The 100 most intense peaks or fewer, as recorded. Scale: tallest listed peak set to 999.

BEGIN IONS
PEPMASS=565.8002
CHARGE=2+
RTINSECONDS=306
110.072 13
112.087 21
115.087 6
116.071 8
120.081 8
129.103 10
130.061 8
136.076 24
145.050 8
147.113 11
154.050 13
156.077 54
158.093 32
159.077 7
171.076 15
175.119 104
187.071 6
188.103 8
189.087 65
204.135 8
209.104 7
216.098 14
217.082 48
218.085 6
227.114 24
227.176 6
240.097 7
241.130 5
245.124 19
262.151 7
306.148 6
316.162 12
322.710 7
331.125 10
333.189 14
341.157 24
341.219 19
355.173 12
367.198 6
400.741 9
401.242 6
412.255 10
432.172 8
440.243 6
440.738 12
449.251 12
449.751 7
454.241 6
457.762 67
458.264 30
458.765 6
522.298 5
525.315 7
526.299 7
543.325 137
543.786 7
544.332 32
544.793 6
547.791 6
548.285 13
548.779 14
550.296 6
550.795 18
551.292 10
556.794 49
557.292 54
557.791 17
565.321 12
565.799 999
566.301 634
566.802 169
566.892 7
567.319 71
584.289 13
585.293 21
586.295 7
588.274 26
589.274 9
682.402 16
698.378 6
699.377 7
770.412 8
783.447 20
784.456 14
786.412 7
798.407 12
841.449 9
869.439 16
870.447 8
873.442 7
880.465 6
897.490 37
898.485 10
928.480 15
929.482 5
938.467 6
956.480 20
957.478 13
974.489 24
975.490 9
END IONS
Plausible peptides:
1) SENTRPIASR - 99%
Precursor error: +1.6 ppm | Matched intensity: 81% | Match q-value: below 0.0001 | Source protein: Uncharacterized protein (CHLRE_09g389150v5, A0A2K3DDM6) | Species: Chlamydomonas reinhardtii | Observed mass: 1129.586 Da | Residues the ladder does not order: S1-E2, P6-I7
Marked peaks: R-NH3 immonium = 112.087, y1-NH3 = 158.093, internal AS = 159.077, y1 = 175.119, internal NT-CO = 188.103, a2 = 189.087, internal NT = 216.098, b2 = 217.082, b2 isotope = 218.085, y2-NH3 = 245.124, y2 = 262.151, y3-NH3 = 316.162, b3 = 331.125, y3 = 333.189, y7++ = 400.741, y7++ isotope = 401.242, b4 = 432.172, y8-NH3++ = 449.251, y8-NH3++ isotope = 449.751, y8++ = 457.762, y8++ isotope = 458.264, y8++ 2nd isotope = 458.765, y5-H2O = 525.315, y5-NH3 = 526.299, y5 = 543.325, y5 isotope = 544.332, parent-H2O++ = 556.794, parent-H2O++ isotope = 557.292, parent-H2O++ 2nd isotope = 557.791, parent++ = 565.799, parent++ isotope = 566.301, parent++ 2nd isotope = 566.802, b5 = 588.274, b5 isotope = 589.274, y6-NH3 = 682.402, a7 = 770.412, y7-NH3 = 783.447, y7-NH3 isotope = 784.456, b7 = 798.407, y8-NH3 = 897.490, a9 = 928.480, a9 isotope = 929.482, b9-H2O = 938.467, b9 = 956.480, b9 isotope = 957.478

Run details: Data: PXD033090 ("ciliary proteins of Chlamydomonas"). Organism(s): Chlamydomonas reinhardtii. Experimental condition: strain: 21gr (CC-1690, mt+); genotype: wild type; material: cilia. Protein digestion was performed with trypsin. These are HCD spectra acquired on Q Exactive HF.